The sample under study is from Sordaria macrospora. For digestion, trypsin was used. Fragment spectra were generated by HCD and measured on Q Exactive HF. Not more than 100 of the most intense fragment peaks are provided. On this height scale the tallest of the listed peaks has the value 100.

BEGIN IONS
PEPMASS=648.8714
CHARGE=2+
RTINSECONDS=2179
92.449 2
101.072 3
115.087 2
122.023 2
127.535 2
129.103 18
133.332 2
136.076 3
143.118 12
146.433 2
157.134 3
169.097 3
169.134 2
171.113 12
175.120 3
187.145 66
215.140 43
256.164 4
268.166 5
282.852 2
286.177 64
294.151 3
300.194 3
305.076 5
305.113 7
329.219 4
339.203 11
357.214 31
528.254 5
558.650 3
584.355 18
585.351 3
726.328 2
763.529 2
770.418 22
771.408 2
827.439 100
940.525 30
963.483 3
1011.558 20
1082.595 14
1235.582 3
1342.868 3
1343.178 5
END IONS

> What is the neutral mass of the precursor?
The m/z less the proton mass (1.00728), all multiplied by 2, is 1295.728 Da.

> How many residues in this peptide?
Peptide length = 14 residues.

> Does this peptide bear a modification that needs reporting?
None to report.

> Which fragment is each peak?
300.194 = y3 +PAL | 584.355 = y6 +GAR | 827.439 = y9 +GGE | 940.525 = y10 +I | 1011.558 = y11 +A | 1082.595 = y12 +A | 215.140 = b2 +TL | 286.177 = b3 +A | 357.214 = b4 +A | 770.418 = b9 | 268.166 = b3-18 | 339.203 = b4-18 | 187.145 = a2 | 329.219 = a4 | 143.118 = internal IG-28 | 169.097 = internal PA | 171.113 = internal IG | 256.164 = internal LAA

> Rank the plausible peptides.
TLAAIGGEGARPAL
How sure: very high, 99%
Close rivals: n/a

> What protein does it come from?
Uncharacterized protein (SMACR_01870, A0A8S8ZYP9), residues 88 to 101.

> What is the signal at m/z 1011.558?
Peak at m/z 1011.558, assigned y11: the last 11 residues (AIGGEGARPAL), charge 1+.